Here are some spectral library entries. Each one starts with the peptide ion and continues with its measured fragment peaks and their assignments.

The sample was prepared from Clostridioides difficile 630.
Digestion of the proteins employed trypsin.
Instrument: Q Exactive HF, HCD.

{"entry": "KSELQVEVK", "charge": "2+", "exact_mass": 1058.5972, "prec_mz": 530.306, "masses": [129.103,143.118,931.510,147.113,246.181,761.376,130.087,305.981,136.076,844.483,175.119,642.364,814.429,110.072,256.202,889.434,632.336,521.791,159.092,188.139,715.436,474.292,913.499,685.390,375.226,872.416,120.081,586.317,270.180,102.055,217.082,242.186,503.294,170.060,941.491,557.296,686.336,357.215,171.113,797.401,569.300,249.159,514.275,470.259,303.205,101.108,779.427,143.106,242.150,299.172,333.188,602.350,228.170,130.065,254.148,871.424,284.197,775.356,173.128,183.114,101.071,458.227,513.266,599.301,186.089,260.195,845.469,438.250,199.108,200.140,201.123,466.759,668.356,297.155,701.307,181.097,211.180,397.305,429.618], "heights": [999,673,537,430,349,289,257,190,183,172,150,146,145,134,131,118,115,113,113,107,106,97,92,92,82,55,55,53,50,50,50,49,48,44,43,42,41,40,39,39,37,37,36,35,35,34,34,34,32,32,32,32,32,31,31,31,31,31,31,30,30,28,28,28,28,28,28,27,27,26,26,26,25,25,23,23,22,22,21], "assignment": ["y_1-H2O","","y_8","y_1","y_2","","y_1-NH3","","","y_7","","","b_7","","","","","p-NH3^2+","","a_2","y_6","y_4","b_8","b_6","y_3","","","b_5","","Imm-E","","","","","","","","y_3-H2O","","b_7-NH3","b_5-NH3","","","internal ELQV","","a_1","","","","","","y_5","y_2-H2O","","","","","","","","Imm-Q","internal SELQ","","","","","","","b_2-NH3","","","","b_6-NH3","","","","","",""]}
Probability correct: 0.99

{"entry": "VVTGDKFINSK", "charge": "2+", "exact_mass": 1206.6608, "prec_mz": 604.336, "masses": [171.149,1009.533,505.270,129.102,199.144,173.129,908.486,608.340,348.189,147.113,234.145,992.505,200.139,461.269,201.123,662.350,136.076,554.804,561.322,130.087,736.442,549.267,235.119,211.880,496.263,901.500,454.745,155.118,851.461,531.256,991.519,595.329,402.200,244.129,671.386,120.081,899.499,331.161,776.391,761.428,300.193,863.421,183.113,460.244,274.104,216.135,175.120,110.072,545.798,1108.596,850.388,230.114,596.282,747.407,347.229,980.466,228.136,670.392,644.352,586.312,260.198,159.077,462.258,368.717,102.055,602.687,206.921], "heights": [999,650,462,431,375,245,207,184,175,173,153,141,134,122,117,116,114,111,103,95,94,87,80,76,75,43,40,40,40,39,39,38,37,34,32,32,30,30,30,29,28,27,27,27,27,26,26,26,26,25,25,24,24,23,23,23,23,23,22,22,21,21,20,20,19,19,17], "assignment": ["a_2","y_9","y_9^2+","y_1-H2O","b_2","internal VT-CO","y_8","y_5","y_3","y_1","y_2","y_9-NH3","internal IN-CO","y_4","internal VT","","","y_10^2+","","y_1-NH3","y_6","","","","y_9-H2O^2+","","y_8^2+","","y_7","","y_9-H2O","p-H2O^2+","internal TGDK","internal DK","","Imm-F","","y_3-NH3","","","b_3","","internal VT-H2O","","internal TGD","y_2-H2O","","","y_10-H2O^2+","y_10","","","","b_7","","","internal IN","","","","","internal TG","","y_6^2+","","",""]}
Probability correct: 0.99